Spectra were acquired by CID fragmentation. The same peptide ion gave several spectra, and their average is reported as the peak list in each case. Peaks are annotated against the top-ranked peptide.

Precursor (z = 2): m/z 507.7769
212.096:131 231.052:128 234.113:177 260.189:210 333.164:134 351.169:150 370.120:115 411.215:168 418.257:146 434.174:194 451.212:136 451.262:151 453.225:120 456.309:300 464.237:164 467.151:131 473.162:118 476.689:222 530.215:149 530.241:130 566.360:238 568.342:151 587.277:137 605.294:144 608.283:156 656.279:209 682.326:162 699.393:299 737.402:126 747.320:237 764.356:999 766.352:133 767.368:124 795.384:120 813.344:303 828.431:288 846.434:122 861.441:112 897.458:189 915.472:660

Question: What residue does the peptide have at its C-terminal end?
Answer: The residue is lysine (K).

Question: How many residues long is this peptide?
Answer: 9 amino acid residues.

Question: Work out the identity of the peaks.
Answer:
m/z 260.189: y(2)
m/z 456.309: y(4)
m/z 699.393: y(6)
m/z 828.431: y(7)
m/z 915.472: y(8)
m/z 656.279: b(6)
m/z 897.458: y(8)-H2O

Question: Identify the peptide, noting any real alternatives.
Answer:
1. VSEDQPVLK (confidence 99%)

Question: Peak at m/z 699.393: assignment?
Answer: Ion: y(6). m/z: 699.393. Corresponds to the last 6 residues (DQPVLK), charge 1+.